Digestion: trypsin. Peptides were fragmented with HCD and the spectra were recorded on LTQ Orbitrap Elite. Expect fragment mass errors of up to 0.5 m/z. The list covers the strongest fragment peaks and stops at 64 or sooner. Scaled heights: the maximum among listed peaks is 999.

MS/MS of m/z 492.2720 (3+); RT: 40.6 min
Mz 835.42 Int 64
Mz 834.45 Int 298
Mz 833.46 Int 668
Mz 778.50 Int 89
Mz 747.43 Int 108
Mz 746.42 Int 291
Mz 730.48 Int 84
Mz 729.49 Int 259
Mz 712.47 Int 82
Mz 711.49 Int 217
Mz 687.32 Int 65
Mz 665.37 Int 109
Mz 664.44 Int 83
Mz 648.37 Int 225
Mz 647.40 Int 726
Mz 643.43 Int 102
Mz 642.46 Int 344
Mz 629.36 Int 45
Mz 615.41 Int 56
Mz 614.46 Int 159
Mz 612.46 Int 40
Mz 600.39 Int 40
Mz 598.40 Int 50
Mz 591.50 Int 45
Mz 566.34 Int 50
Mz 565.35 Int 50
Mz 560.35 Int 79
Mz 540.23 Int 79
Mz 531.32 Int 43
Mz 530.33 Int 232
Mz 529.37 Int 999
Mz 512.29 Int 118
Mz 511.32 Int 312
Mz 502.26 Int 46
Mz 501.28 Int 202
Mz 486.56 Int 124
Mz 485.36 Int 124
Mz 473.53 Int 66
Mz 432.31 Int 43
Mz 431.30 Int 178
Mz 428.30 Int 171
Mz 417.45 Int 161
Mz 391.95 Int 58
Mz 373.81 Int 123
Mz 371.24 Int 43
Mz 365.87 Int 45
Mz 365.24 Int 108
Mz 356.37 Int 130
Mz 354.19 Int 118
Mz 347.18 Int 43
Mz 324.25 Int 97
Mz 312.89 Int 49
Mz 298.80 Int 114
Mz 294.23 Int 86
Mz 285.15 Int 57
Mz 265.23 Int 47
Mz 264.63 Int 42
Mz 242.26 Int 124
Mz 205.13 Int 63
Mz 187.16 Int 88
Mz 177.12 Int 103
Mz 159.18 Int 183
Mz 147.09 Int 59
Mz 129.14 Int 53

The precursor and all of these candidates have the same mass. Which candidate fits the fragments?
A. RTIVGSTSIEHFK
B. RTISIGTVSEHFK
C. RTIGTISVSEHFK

The answer is C, RTIGTISVSEHFK. b and y ions that find a matching peak: 10 for A, 14 for B and 21 for C.

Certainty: 99%
Explained peaks:
* 529.37 = b_5
* 647.40 = y_5
* 833.46 = y_7
* 642.46 = b_6
* 511.32 = b_5-H2O
* 834.45 = y_7 isotope
* 746.42 = y_6
* 729.49 = b_7
* 530.33 = b_5 isotope
* 648.37 = y_5 isotope
* 711.49 = b_7-H2O
* 431.30 = y_3
* 428.30 = b_4
* 417.45 = y_7++
* 356.37 = b_7-H2O++
* 373.81 = y_6++
* 747.43 = y_6 isotope
* 643.43 = b_6 isotope
* 324.25 = y_5++
* 294.23 = y_2
* 730.48 = b_7 isotope
* 712.47 = b_7-H2O isotope
* 560.35 = y_4
* 147.09 = y_1
* 265.23 = b_5++
* 591.50 = b_11++
* 629.36 = y_5-H2O
* 371.24 = b_3
* 432.31 = y_3 isotope
* 600.39 = y_11-H2O++